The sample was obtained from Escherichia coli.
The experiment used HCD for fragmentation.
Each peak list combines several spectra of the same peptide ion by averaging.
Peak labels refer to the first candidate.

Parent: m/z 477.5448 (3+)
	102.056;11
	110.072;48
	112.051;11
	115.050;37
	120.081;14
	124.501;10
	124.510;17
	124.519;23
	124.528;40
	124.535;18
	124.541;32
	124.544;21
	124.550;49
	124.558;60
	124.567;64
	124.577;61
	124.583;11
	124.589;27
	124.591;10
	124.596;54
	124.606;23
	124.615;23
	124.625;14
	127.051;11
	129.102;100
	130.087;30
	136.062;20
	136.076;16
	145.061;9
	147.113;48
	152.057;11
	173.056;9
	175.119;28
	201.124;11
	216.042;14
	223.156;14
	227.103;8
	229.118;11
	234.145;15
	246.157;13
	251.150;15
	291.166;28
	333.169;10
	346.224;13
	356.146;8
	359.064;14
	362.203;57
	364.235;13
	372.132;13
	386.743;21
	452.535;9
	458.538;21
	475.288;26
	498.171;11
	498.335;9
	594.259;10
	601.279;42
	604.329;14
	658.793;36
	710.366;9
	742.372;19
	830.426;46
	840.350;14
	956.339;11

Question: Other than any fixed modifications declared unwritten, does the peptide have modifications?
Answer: Modified: yes (phosphorylation on Y4).

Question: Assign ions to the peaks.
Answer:
147.113 → y_1
234.145 → y_2
291.166 → y_3
362.203 → y_4
475.288 → y_5
604.329 → y_6
830.426 → y_8
601.279 → y_10^2
658.793 → y_11^2
458.538 → y_12^3
115.050 → b_2
956.339 → b_8
129.102 → y_1-H2O
130.087 → y_1-NH3
356.146 → internal PEE
102.056 → immonium E
136.076 → immonium Y
216.042 → immonium Y(ph)

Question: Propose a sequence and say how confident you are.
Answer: GGDY[Phospho]KPEEIAGSK (confidence 0.99)